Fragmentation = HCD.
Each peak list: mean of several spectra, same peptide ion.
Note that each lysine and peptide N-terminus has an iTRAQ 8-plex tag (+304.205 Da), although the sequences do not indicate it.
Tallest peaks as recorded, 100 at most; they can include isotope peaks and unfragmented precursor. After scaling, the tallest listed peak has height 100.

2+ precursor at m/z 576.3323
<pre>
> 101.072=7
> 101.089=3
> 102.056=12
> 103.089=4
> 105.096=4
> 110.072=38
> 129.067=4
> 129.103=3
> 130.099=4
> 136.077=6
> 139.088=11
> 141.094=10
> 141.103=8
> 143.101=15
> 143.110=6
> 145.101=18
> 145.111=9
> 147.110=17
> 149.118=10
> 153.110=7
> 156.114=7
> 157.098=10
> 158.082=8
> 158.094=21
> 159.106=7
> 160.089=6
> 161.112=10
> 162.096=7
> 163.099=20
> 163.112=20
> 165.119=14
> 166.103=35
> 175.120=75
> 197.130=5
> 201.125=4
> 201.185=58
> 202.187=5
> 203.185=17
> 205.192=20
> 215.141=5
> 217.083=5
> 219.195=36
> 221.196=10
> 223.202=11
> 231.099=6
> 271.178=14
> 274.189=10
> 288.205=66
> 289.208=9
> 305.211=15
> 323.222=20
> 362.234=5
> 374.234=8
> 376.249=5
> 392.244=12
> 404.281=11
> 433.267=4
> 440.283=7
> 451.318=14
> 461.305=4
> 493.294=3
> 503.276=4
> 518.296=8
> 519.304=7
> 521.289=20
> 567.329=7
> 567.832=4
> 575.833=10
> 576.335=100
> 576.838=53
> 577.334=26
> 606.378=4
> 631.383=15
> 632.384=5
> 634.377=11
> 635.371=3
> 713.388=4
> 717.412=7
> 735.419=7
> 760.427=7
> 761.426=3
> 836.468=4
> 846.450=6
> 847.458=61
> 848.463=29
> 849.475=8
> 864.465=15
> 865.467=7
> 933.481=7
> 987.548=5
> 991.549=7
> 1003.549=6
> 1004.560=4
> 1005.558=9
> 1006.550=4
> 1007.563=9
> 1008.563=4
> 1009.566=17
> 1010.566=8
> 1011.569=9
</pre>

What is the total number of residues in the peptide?
Peptide length = 7 residues.

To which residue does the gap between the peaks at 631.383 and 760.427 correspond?
The spacing comes out at 129.044. That corresponds to glutamate (E), residue mass 129.043.

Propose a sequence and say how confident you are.
SEITELR [0.99]

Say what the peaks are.
175.120 = y1 +R, 288.205 = y2 +L, 518.296 = y4 +TE, 631.383 = y5 +I, 760.427 = y6 +E, 392.244 = b1 +S, 521.289 = b2 +E, 634.377 = b3 +I, 735.419 = b4 +T, 864.465 = b5 +E, 158.094 = y1-NH3, 271.178 = y2-NH3, 503.276 = b2-H2O, 717.412 = b4-H2O, 846.450 = b5-H2O, 493.294 = a2, 606.378 = a3, 836.468 = a5, 567.329 = precursor-H2O++, 576.335 = precursor++, 102.056 = imm E, 305.211 = cleaved tag, 289.208 = y2 13C, 567.832 = precursor-H2O++ 13C, 576.838 = precursor++ 13C, 577.334 = precursor++ 13C2, 632.384 = y5 13C, 635.371 = b3 13C, 761.426 = y6 13C, 865.467 = b5 13C

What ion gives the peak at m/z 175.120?
The ion observed at m/z 175.120 is y1. It represents the last residue (R), charge 1+.